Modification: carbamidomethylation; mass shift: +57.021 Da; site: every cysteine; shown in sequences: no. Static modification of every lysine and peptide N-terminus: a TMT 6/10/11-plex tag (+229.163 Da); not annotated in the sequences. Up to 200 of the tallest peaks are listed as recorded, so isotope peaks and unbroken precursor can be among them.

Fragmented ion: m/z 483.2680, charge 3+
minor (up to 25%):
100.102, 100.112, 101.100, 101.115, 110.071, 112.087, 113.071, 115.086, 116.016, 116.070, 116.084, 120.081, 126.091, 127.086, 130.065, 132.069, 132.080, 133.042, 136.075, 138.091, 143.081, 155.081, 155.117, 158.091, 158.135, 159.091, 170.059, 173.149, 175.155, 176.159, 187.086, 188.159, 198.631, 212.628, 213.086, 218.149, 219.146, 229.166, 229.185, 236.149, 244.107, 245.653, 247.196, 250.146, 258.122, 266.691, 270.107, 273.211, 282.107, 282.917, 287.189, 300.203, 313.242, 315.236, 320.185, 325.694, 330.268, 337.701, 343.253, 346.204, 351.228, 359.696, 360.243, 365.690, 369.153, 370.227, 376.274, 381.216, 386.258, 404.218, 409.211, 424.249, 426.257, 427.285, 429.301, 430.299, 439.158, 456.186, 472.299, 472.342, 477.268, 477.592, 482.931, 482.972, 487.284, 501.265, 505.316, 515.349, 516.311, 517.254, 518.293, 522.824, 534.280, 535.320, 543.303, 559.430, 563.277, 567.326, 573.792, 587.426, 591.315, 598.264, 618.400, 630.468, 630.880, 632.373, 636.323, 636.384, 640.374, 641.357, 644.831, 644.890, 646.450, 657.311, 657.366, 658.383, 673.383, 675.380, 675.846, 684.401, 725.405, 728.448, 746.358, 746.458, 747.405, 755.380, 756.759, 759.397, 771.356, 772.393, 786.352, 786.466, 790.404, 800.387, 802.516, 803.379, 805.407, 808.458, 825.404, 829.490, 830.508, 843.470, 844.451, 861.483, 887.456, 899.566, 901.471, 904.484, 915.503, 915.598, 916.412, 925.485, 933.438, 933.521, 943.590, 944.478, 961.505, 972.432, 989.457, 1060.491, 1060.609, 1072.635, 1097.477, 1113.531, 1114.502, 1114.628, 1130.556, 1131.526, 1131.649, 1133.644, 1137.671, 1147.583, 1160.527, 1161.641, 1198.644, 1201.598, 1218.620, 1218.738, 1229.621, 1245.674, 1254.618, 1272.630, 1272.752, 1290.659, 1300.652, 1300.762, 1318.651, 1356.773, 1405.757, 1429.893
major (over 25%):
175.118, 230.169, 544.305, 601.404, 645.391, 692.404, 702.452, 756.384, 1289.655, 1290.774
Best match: AWGPDCKR
How sure: 0.99
Modifications: only the fixed ones
Matched intensity: 38%
Bond coverage: 7 of 7
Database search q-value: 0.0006
Protein: Uncharacterized protein (NEMVEDRAFT_v1g11770, A7SBY8)
Measured neutral mass: 1446.782 Da
Annotated peaks: imm R-NH3 112.087 | imm C(cam) 133.042 | y1-NH3 158.091 | imm W 159.091 | y1 175.118 | intact tag 230.169 | y2++ 266.691 | int. GPD 270.107 | a1 273.211 | y4++ 404.218 | int. WGPD 456.186 | prec-NH3+++ 477.592 | b2 487.284 | y2-NH3 515.349 | a3 516.311 | b3 544.305 | b4 641.357 | y3-NH3 675.380 | y3 692.404 | b5 756.384 | y4-NH3 790.404 | y5-NH3 887.456 | y5 904.484 | b6 916.412 | y6-NH3 944.478 | y6 961.505 | y7-NH3 1130.556 | y7 1147.583

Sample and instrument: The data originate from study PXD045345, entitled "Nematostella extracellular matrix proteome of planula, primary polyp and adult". The biological material was derived from Nematostella vectensis. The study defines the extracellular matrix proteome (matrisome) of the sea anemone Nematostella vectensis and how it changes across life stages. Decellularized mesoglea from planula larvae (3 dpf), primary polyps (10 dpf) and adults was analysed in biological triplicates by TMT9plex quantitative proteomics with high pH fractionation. Peptides were produced with trypsin as the protease. The instrument was Q Exactive.